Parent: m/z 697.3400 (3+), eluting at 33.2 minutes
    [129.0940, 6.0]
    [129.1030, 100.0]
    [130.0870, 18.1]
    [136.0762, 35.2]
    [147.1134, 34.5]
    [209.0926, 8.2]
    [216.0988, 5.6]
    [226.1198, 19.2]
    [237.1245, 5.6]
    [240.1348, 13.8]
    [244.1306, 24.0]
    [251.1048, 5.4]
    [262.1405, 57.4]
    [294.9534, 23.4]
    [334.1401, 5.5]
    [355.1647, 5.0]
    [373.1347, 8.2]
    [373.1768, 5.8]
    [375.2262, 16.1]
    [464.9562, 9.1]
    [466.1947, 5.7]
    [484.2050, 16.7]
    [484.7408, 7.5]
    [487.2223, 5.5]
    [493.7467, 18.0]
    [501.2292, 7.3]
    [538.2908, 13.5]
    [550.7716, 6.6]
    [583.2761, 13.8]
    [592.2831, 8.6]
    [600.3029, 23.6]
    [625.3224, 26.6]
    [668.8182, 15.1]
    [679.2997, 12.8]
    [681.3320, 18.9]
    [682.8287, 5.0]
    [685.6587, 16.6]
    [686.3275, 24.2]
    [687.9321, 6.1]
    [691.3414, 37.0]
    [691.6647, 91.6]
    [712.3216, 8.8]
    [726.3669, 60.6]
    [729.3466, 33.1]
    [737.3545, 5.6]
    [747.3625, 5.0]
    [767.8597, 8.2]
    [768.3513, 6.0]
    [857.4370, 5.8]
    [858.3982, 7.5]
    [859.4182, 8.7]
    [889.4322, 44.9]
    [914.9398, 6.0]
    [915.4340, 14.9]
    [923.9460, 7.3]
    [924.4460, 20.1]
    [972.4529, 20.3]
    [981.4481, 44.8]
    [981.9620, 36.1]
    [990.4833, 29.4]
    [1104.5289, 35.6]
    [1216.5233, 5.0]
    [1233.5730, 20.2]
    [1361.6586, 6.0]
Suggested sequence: KDEQVEKENTYTSYLDK, near certain
Chemical formula: C90H140N22O35; Intensity explained: 82%; Cleavages seen: 16 of 16; Taxon: Homo sapiens; Observed mass: 2088.998 Da
Labelled peaks: 147.1134 y1, 262.1405 y2, 375.2262 y3, 538.2908 y4, 625.3224 y5, 726.3669 y6, 889.4322 y7, 990.4833 y8, 1104.5289 y9, 1233.5730 y10, 1361.6586 y11, 681.3320 y11(2+), 859.4182 y14(2+), 923.9460 y15(2+), 981.4481 y16(2+), 244.1306 b2, 373.1768 b3, 501.2292 b4, 600.3029 b5, 729.3466 b6, 857.4370 b7, 493.7467 b8(2+), 550.7716 b9(2+), 682.8287 b11(2+), 858.3982 b14(2+), 914.9398 b15(2+), 972.4529 b16(2+), 129.1030 y1-H2O, 130.0870 y1-NH3, 737.3545 y12-NH3(2+), 915.4340 y15-NH3(2+), 226.1198 b2-H2O, 355.1647 b3-H2O, 484.2050 b4-NH3, 583.2761 b5-NH3, 712.3216 b6-NH3, 484.7408 b8-H2O(2+), 592.2831 b10-H2O(2+), 767.8597 b13-H2O(2+), 768.3513 b13-NH3(2+), 691.3414 prec-H2O(3+), 691.6647 prec-NH3(3+), 216.0988 int. NT, 251.1048 int. SY, 373.1347 int. DEQ, 136.0762 imm Y

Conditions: The specimen is from Homo sapiens. The peptides result from digestion with trypsin. Which fragmentation method? HCD.